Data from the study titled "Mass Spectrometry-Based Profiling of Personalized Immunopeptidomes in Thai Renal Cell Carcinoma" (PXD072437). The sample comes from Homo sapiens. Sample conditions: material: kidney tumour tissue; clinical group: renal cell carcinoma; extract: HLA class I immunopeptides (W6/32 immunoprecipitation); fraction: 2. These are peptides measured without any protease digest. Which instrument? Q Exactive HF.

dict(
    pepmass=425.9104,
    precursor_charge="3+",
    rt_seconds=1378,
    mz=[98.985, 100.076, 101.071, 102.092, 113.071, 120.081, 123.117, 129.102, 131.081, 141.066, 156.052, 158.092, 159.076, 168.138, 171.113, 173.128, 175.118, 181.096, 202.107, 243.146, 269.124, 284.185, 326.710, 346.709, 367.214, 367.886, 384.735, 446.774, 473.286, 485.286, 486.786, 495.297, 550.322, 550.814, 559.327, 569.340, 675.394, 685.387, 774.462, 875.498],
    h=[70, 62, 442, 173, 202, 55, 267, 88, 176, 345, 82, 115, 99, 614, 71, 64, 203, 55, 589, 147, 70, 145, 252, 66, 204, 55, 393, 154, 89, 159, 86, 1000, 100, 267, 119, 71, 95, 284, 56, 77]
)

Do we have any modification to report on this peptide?
No modifications to list.

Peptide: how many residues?
Peptide length = 11 residues.

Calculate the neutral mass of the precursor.
The calculation (m/z − 1.00728) × 3 returns 1274.709 Da.

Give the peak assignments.
175.118 is y1 | 446.774 is y7^2+ | 495.297 is y8^2+ | 559.327 is y9^2+ | 159.076 is b2 | 158.092 is y1-NH3 | 675.394 is y5-NH3 | 774.462 is y6-NH3 | 486.786 is y8-NH3^2+ | 550.322 is y9-H2O^2+ | 550.814 is y9-NH3^2+ | 141.066 is b2-H2O | 269.124 is b3-H2O | 131.081 is a2 | 101.071 is Imm-Q | 120.081 is Imm-F

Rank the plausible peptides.
GTQPTVLRTFR
Est. probability: 0.99

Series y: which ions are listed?
y1, y7, y8 and y9.